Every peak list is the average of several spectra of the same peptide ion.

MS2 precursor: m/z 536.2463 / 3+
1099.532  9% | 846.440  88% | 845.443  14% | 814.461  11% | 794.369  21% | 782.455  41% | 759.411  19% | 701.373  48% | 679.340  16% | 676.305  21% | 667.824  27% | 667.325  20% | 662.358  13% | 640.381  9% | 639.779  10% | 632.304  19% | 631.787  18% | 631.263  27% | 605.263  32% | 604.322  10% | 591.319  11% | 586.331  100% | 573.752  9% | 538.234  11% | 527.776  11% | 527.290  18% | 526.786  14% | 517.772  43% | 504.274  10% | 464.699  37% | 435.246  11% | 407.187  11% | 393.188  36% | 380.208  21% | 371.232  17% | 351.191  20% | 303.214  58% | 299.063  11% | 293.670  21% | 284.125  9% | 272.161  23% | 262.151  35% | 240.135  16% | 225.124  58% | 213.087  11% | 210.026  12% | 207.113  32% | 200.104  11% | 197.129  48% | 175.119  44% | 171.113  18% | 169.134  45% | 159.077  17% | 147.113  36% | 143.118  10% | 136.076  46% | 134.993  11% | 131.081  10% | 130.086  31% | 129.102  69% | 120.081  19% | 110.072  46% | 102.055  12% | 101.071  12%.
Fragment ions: y1 at 147.113; y6 at 679.340; y7 at 794.369; b5 at 605.263; b6 at 676.305; b7^2+ at 407.187; b8^2+ at 464.699; b9^2+ at 538.234; b10^2+ at 573.752; b11^2+ at 631.263; y1-18 at 129.102; y1-17 at 130.086; a2 at 159.077; immonium Q at 101.071; immonium E at 102.055; immonium H at 110.072; immonium F at 120.081
Proposed sequence: GERFDAHDFADQAK
Certainty: very high, 99%
Modifications: none; Formula: C69H99N21O24; Matched intensity: 26%; Cleavages seen: 8 of 13; Source protein: UDP-N-acetylmuramoyl-tripeptide--D-alanyl-D-alanine ligase (murF, P11880); Protein positions: 45-58; Protein's organism: Escherichia coli

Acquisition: organism=Escherichia coli. How were the ions fragmented? By HCD.